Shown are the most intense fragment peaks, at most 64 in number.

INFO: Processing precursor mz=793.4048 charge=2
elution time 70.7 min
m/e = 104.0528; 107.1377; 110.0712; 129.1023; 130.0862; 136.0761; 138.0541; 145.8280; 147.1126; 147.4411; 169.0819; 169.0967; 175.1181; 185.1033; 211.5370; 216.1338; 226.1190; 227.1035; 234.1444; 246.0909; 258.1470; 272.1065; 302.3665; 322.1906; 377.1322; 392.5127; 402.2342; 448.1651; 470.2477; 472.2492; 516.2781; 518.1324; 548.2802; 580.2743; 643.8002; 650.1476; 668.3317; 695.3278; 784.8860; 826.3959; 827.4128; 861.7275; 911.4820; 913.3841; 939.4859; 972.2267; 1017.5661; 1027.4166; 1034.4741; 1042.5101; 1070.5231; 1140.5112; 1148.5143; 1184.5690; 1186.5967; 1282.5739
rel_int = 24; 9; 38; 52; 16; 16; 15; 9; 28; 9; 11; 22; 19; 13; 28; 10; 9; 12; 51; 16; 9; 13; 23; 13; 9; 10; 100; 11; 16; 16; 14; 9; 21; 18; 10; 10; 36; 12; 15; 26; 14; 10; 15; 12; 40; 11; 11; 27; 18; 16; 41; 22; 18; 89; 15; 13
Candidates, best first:
#1 [Formyl]-RPISADSAIMNPASK (55%)
#2 RPIS[Formyl]ADSAIMNPASK (20%)
Too few site-determining ions to place the modification firmly.
Assigned peaks, assuming the first:
y1: 147.1126
y2: 234.1444
y4: 402.2342
y5: 516.2781
b1: 185.1033
b6: 668.3317
b8: 826.3959
b9: 939.4859
b9(2+): 470.2477
b10: 1070.5231
b11: 1184.5690
y1-H2O: 129.1023
y1-NH3: 130.0862
y2-H2O: 216.1338
a9: 911.4820
p-NH3(2+): 784.8860
internal PA: 169.0967
internal MN: 246.0909
imm M: 104.0528
b8 iso1: 827.4128

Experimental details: The study covers Mus musculus and Rattus norvegicus. Sample details: material: brain membrane fraction; treatment: none (input membranes); method: Q Exactive HF-X, HCD top25. Enzyme used for proteolysis: trypsin. Peptides were fragmented with HCD.